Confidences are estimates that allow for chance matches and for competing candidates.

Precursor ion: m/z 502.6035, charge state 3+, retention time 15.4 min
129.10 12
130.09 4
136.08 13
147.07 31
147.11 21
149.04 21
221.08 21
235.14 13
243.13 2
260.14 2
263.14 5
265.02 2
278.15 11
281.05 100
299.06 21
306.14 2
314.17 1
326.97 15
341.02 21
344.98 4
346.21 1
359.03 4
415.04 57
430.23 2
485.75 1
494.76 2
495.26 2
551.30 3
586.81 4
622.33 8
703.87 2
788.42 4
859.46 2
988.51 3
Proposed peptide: VYAAIEAGDKAAAQK
Estimated probability: 99%
Precursor mass error: +0.1 ppm | Bonds covered: 9 of 14 | From protein: Small ribosomal subunit protein bS20 (rpsT, P0A7U9) | Residues: 35-49 | Observed mass: 1504.789 Da
Annotation:
ion	m/z
y1-H2O+	129.10
y1-NH3+	130.09
imm(Y)	136.08
y1+	147.11
a2+	235.14
b2+	263.14
int. YAA	306.14
int. AIE	314.17
y3+	346.21
y9++	430.23
y10-H2O++	485.75
y10++	494.76
y10++ isotope	495.26
y11++	551.30
y12++	586.81
y13++	622.33
y14++	703.87
y8+	788.42
y9+	859.46
y10+	988.51

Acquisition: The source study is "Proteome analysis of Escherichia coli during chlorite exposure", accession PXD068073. The sample was obtained from Escherichia coli. The protein sample was treated with trypsin for digestion. Which instrument? Orbitrap Astral.